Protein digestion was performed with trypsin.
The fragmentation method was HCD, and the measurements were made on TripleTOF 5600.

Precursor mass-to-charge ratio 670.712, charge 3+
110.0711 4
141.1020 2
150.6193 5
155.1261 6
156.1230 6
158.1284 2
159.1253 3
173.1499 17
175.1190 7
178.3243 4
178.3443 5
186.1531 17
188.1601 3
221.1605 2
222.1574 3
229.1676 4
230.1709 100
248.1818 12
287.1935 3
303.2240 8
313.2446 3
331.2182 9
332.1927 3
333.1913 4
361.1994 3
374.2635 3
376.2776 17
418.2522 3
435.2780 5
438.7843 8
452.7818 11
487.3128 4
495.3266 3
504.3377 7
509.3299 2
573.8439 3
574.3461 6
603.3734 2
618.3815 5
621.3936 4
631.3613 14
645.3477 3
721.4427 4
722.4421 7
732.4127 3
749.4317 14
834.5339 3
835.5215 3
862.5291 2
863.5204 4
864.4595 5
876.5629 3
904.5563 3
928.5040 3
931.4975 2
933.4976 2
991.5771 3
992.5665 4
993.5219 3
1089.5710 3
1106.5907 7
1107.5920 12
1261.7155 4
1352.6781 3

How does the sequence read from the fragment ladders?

The precursor m/z of 670.712 at charge 3+ translates to a neutral mass of 2009.114 Da.

y series read C-terminus first; origin at water plus a proton (19.018):
y1 376.2776: +357.2598 = K(+229.16)
y2 504.3377: +128.0601 = Q
y3 618.3815: +114.0438 = N
y4 749.4317: +131.0502 = M
y5 864.4595: +115.0278 = D
y7 1106.5907: +242.1312 = a gap (could be E + L/I, in either order)
MH+ minus the last y ion: 903.53 = a gap (residues unknown)

b ions, from the N-terminus, starting at a proton (1.007):
b1 331.2182: +330.2109 = T with the terminal +229.16
b2 418.2522: +87.0340 = S
b4 904.5563: +486.3041 = a gap (could be E + K(+229.16), in either order)
b ion 1261.7155: +357.1592 = a gap (residues unknown)

Result: (+229.16)-TS[486.3041 Da][242.1312 Da]DMNQK(+229.16), incomplete where a mass is shown.

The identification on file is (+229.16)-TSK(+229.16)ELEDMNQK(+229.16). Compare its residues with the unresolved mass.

486.3041 = K(+229.16)E (calculated 486.300)
242.1312 = LE (calculated 242.127)
Peptide mass: 2009.107 Da (calculated).

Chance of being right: 0.99
Assignments: 230.1709 cleaved tag | 376.2776 y1 | 631.3613 b7++ | 749.4317 y4 | 452.7818 b4++ | 331.2182 b1 | 303.2240 a1 | 1106.5907 y7 | 504.3377 y2 | 574.3461 SK(+229.16)E internal | 618.3815 y3 | 864.4595 y5 | 487.3128 y2-NH3 | 1261.7155 b7 | 418.2522 b2 | 573.8439 b6++ | 876.5629 a4 | 904.5563 b4 | 509.3299 b5++